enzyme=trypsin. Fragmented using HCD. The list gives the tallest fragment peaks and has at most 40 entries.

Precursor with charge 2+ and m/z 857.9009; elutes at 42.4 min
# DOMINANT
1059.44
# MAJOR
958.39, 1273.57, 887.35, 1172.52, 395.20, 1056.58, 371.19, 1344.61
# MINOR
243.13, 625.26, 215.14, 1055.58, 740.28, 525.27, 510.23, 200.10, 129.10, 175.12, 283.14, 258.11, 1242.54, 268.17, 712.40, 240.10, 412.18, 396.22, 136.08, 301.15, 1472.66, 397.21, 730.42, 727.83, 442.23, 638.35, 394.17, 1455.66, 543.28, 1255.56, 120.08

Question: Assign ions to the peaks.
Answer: 175.12 -> y1, 395.20 -> y3, 510.23 -> y4, 625.26 -> y5, 740.28 -> y6, 887.35 -> y7, 958.39 -> y8, 1059.44 -> y9, 1172.52 -> y10, 1273.57 -> y11, 1344.61 -> y12, 1472.66 -> y13, 243.13 -> b2, 371.19 -> b3, 442.23 -> b4, 543.28 -> b5, 1255.56 -> y11-H2O, 727.83 -> y13-H2O 2+, 525.27 -> b5-H2O, 638.35 -> b6-H2O, 215.14 -> a2, 200.10 -> internal QA, 240.10 -> internal EQ-H2O, 258.11 -> internal EQ, 283.14 -> internal QAT-H2O, 301.15 -> internal QAT, 120.08 -> Imm-F, 136.08 -> Imm-Y

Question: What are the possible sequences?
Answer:
- IEQATLTAFDDDYGR - 0.99

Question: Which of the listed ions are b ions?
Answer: b2, b3, b4 and b5.

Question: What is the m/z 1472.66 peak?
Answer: The ion y13 accounts for m/z 1472.66: the last 13 residues (QATLTAFDDDYGR), charge 1+.